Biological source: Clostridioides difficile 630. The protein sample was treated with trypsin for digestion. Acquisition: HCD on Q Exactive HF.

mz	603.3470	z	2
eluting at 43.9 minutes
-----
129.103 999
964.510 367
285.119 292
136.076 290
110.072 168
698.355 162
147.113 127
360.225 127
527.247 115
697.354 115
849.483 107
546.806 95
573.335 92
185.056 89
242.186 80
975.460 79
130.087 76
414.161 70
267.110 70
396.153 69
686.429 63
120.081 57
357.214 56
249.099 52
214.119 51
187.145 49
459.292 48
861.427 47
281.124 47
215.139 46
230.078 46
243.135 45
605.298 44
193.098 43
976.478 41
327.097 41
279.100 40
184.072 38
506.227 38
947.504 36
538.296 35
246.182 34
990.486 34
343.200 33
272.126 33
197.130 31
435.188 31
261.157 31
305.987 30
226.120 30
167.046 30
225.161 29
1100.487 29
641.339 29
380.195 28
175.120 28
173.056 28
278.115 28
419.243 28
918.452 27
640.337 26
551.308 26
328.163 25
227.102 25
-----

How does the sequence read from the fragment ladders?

With a charge of 2+, the precursor at m/z 603.3470 amounts to 1204.679 Da as a neutral molecule.

y series, reading in from the C-terminus, initial value water plus a proton (19.018):
y1 147.113: +128.095 = K
y2 246.182: +99.069 = V
y3 360.225: +114.043 = N
y4 459.292: +99.067 = V
y5 573.335: +114.043 = N
y7 849.483: +276.148 = possibly L/I + Y
y8 964.510: +115.027 = D
End of the y ladder to MH+: 241.18 = possibly K + L/I

b fragments, read from the N-terminus, starting with one proton (1.007):
b2 242.186: +241.179 = possibly K + L/I
b3 357.214: +115.028 = D

The steps fix [241.179 Da]D[276.148 Da]NVNVK, where a mass stands for residues that they leave open.

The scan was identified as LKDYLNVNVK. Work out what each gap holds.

Gap 241.179 -> LK (241.179)
Gap 276.148 -> YL (276.147)
Calculated mass 1204.682 Da; observed 1204.679 Da.

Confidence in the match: 99%
Fragment matches: 147.113 (y(1)), 246.182 (y(2)), 360.225 (y(3)), 459.292 (y(4)), 573.335 (y(5)), 849.483 (y(7)), 964.510 (y(8)), 546.806 (y(9)++), 242.186 (b(2)), 357.214 (b(3)), 129.103 (y(1)-H2O), 130.087 (y(1)-NH3), 343.200 (y(3)-NH3), 538.296 (y(9)-NH3++), 225.161 (b(2)-NH3), 328.163 (int NVN), 506.227 (int DYLN), 136.076 (imm. Y)